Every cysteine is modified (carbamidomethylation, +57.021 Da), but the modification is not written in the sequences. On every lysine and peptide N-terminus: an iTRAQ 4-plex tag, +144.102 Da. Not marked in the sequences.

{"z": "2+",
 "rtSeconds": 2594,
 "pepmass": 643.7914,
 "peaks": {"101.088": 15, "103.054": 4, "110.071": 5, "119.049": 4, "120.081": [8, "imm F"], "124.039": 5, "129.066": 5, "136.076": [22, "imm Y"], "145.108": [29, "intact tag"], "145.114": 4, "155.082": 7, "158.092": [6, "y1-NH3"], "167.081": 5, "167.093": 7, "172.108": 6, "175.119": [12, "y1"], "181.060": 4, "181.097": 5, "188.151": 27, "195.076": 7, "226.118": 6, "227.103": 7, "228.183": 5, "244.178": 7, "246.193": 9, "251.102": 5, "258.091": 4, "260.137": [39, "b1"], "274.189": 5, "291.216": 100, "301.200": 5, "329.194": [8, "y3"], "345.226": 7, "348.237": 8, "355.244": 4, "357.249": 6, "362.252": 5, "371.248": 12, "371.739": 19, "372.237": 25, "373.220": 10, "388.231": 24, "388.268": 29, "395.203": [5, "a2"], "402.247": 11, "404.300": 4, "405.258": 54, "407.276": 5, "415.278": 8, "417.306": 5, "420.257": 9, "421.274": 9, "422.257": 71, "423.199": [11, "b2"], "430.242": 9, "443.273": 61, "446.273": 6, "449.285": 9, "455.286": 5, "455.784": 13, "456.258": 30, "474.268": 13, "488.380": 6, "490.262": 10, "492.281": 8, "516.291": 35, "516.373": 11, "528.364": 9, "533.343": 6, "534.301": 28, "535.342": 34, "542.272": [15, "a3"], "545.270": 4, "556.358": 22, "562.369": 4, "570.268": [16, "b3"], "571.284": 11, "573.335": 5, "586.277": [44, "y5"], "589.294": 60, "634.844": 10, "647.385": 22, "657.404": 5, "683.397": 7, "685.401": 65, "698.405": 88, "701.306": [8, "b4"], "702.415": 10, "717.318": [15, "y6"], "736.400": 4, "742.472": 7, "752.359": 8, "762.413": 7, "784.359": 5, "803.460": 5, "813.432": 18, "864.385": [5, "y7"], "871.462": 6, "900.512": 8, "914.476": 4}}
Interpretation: DYFMPCPGR (prob. 90%)
Monoisotopic mass: 1285.5705 Da; Matched intensity: 16%; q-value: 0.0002; From protein: Hemopexin (HPX, P02790); Taxon: Homo sapiens; Measured neutral mass: 1285.568 Da

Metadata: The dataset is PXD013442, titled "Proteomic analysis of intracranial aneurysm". The sample is from Homo sapiens. The sample: material: brain vessel tissue; groups in itraq mix: control and three intracranial aneurysm subgroups (pooled). Protein digestion was performed with trypsin. Mass spectrometer LTQ Orbitrap, fragmentation HCD.